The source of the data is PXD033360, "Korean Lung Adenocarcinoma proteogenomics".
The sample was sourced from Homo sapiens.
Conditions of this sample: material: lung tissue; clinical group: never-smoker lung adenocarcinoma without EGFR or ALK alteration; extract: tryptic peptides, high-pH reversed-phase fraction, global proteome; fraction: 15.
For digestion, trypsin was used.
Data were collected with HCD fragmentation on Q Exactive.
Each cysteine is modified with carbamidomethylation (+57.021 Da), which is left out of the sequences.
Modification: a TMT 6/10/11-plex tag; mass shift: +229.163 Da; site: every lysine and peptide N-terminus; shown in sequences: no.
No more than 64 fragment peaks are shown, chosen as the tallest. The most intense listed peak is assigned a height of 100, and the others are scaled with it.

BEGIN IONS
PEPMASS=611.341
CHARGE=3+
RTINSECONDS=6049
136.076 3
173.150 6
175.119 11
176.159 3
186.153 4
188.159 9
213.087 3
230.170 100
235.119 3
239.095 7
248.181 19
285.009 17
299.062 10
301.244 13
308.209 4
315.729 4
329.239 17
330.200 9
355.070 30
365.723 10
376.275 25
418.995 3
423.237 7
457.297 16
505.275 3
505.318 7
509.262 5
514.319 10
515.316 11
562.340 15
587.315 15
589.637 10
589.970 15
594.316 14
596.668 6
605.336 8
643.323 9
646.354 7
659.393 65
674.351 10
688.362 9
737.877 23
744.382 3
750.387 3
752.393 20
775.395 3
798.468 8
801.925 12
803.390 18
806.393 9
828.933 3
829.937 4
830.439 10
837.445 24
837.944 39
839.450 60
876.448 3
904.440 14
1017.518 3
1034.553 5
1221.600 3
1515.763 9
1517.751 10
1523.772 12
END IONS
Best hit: VQGCETLRPGEK - firm, 99%
Bonds covered: 11 of 11
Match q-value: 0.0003
From protein: Semaphorin-4A (SEMA4A, Q9H3S1)
Species: Homo sapiens
Interpreted peaks:
| m/z | ion |
|---|---|
| 230.17 | whole tag |
| 301.24 | a1+ |
| 329.24 | b1+ |
| 330.20 | y4++ |
| 376.28 | y1+ |
| 457.30 | b2+ |
| 505.32 | y2+ |
| 514.32 | b3+ |
| 515.32 | y7++ |
| 562.34 | y3+ |
| 587.32 | b8++ |
| 605.34 | parent-H2O+++ |
| 646.35 | a4+ |
| 659.39 | y4+ |
| 674.35 | b4+ |
| 688.36 | y10++ |
| 752.39 | y11++ |
| 775.40 | a5+ |
| 798.47 | y5-NH3+ |
| 803.39 | b5+ |
| 876.45 | a6+ |
| 904.44 | b6+ |
| 1017.52 | b7+ |